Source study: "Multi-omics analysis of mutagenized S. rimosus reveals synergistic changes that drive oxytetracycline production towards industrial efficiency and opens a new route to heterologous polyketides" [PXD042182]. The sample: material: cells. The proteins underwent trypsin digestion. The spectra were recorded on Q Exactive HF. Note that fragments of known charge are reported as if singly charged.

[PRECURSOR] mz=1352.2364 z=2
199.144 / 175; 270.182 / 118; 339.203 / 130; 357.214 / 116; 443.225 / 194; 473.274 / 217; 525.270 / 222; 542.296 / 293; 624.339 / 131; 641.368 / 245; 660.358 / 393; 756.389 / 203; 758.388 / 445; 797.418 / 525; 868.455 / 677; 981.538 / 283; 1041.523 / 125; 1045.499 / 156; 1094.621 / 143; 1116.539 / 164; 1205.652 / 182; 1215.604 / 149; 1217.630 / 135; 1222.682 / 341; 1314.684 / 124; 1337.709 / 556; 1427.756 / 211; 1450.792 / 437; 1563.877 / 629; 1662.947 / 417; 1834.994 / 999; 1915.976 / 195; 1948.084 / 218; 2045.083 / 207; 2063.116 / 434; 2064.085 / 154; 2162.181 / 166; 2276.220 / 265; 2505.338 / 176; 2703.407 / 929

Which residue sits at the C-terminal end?
Lysine [K].

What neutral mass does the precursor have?
2702.458 Da, where the mass equals 2 times (m/z − 1.00728).

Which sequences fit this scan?
VVASANVDLGDVLIDQLIAHGVEEVK, 0.99

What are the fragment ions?
199.14 b2, 270.18 b3, 339.20 b4-H2O, 357.21 b4, 525.27 b6-NH3, 542.30 b6, 624.34 b7-NH3, 641.37 b7, 660.36 y6, 756.39 b8, 797.42 y7, 868.46 y8, 981.54 y9, 1041.52 b11, 1094.62 y10, 1205.65 y11-NH3, 1222.68 y11, 1337.71 y12, 1450.79 y13, 1563.88 y14, 1662.95 y15, 1834.99 y17, 1948.08 y18, 2045.08 y19-H2O, 2063.12 y19, 2162.18 y20, 2276.22 y21, 2505.34 y24

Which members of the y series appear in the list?
y6, y7, y8, y9, y10, y11, y12, y13, y14, y15, y17, y18, y19, y20, y21 and y24.

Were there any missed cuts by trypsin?
Missed cleavages: none.

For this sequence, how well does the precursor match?
The theoretical value, m/z 1352.2318, yields a relative error of +3.4 ppm.

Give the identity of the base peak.
m/z 1834.994 represents y17, namely the last 17 residues (GDVLIDQLIAHGVEEVK), charge 1+.